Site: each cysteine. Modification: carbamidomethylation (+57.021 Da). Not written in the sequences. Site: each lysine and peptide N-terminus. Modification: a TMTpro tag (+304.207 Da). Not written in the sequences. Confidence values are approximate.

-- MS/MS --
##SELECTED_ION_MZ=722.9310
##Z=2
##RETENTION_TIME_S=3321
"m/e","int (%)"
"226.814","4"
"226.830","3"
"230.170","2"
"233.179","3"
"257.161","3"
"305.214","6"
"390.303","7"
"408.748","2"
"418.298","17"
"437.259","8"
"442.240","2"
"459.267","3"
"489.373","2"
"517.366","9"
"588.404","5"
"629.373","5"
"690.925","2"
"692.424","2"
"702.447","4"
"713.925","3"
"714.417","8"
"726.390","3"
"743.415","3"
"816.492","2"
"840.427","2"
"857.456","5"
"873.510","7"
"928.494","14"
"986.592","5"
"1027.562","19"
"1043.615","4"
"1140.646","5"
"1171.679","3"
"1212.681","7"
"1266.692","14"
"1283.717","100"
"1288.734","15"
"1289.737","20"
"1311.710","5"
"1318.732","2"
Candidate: LVANNGLGQVR, probability 0.99
Chemical formula: C56[13C]7H110N18[15N]2O18 | Calculated mass: 1443.8483 Da | Precursor mass error: -0.6 ppm | Intensity explained: 42% | Backbone bonds with an ion: 9 of 10 | Protein match: Uncharacterized protein (Bd3702, Q6MH56) | Residues whose order the peaks leave open: V10-R11
Peak annotations: 257.161 [y2-NH3], 305.214 [intact tag], 390.303 [a1], 418.298 [b1], 442.240 [y4-NH3], 459.267 [y4], 489.373 [a2], 517.366 [b2], 588.404 [b3], 629.373 [y6], 702.447 [b4], 713.925 [precursor-H2O++], 714.417 [precursor-NH3++], 726.390 [y7-NH3], 743.415 [y7], 816.492 [b5], 840.427 [y8-NH3], 857.456 [y8], 873.510 [b6], 928.494 [y9], 986.592 [b7], 1027.562 [y10], 1043.615 [b8], 1171.679 [b9]

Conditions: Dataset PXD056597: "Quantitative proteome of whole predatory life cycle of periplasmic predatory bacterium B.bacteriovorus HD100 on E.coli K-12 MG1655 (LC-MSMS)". Biological source: Bdellovibrio bacteriovorus HD100. The enzyme used for digestion was trypsin. Acquisition instrument: Orbitrap Fusion Lumos.